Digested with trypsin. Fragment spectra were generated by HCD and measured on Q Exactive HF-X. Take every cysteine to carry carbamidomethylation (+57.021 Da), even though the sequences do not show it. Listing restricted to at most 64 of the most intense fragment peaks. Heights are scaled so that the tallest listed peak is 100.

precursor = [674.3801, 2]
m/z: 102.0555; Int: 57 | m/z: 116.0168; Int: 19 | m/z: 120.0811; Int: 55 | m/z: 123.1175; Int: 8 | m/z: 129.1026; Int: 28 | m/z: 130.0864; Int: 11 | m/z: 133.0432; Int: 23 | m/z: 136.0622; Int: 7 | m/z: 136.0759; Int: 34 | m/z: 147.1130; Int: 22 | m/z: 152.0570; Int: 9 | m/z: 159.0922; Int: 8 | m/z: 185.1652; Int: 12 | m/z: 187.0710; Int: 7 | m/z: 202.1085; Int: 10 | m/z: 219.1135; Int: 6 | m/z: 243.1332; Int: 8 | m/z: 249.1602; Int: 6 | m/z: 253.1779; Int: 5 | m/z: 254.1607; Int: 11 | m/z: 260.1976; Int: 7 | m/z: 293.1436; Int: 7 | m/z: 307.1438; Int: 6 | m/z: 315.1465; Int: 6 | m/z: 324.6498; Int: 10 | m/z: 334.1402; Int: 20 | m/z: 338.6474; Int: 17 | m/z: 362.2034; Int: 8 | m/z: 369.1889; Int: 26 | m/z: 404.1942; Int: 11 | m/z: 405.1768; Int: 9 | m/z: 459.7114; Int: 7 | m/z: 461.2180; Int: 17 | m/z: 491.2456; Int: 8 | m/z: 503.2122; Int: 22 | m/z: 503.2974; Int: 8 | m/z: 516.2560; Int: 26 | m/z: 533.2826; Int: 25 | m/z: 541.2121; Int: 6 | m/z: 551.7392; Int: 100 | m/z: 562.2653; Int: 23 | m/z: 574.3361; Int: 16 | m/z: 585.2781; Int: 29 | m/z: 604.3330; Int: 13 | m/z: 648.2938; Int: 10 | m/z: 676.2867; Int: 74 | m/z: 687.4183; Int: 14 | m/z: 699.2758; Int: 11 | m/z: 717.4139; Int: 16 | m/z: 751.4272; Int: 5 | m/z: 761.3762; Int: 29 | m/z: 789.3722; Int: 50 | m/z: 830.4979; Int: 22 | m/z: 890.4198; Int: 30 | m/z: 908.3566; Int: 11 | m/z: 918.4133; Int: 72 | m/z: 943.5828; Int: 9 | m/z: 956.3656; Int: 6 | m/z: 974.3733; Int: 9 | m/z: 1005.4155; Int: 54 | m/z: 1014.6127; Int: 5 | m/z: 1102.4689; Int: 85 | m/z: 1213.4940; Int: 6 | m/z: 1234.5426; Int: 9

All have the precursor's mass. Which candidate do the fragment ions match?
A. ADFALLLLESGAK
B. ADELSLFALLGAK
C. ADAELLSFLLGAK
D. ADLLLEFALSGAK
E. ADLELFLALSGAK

A = ADFALLLLESGAK. Matched ions (b and y): 11 for A, 2 for B, 2 for C, 3 for D and 3 for E.

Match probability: 0.99
Peaks accounted for: 102.0555 = imm(E); 120.0811 = imm(F); 129.1026 = y1-H2O; 130.0864 = y1-NH3; 147.1130 = y1; 187.0710 = b2; 334.1402 = b3; 362.2034 = y4; 405.1768 = b4; 491.2456 = y5; 604.3330 = y6; 717.4139 = y7; 830.4979 = y8; 943.5828 = y9; 1014.6127 = y10